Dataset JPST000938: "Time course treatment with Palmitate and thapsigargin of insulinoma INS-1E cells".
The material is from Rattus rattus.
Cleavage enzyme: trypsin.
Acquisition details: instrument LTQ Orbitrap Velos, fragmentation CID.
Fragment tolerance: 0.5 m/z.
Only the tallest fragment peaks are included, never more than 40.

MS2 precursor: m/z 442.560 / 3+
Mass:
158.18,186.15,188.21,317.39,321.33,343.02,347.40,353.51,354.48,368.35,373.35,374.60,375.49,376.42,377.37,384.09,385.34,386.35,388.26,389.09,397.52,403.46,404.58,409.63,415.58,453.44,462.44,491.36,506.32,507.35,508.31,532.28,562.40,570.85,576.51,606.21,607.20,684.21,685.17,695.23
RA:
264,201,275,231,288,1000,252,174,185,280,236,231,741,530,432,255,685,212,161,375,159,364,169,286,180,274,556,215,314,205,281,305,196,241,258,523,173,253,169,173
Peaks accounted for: y3 +PIR at 385.34; y4 +M[+15.9949] at 532.28; y5++ +T at 317.39; b2 +[+304.2054]-AD at 491.36; b3 +D at 606.21; b4++ +S at 347.40; b8++ at 576.51; y1-NH3 at 158.18; y3-NH3 at 368.35; b6-H2O++ at 462.44; y3 iso1 at 386.35; b3 iso1 at 607.20
Possible peptides:
- [+304.2054]-ADDSTM[+15.9949]PIR, 99%
Modifications: an iTRAQ 8-plex tag on the N-terminus and oxidation on M6
Formula: C47[13C]7H92N15[15N]O20S
Theoretical neutral mass: 1324.6600 Da
Explained intensity: 32%
Protein match: Heterochromatin protein 1-binding protein 3 (Hp1bp3, Q6P747)
Residues: 34-42
Neutral mass: 1324.658 Da
Order not shown by the fragments: A1-D2, P7-I8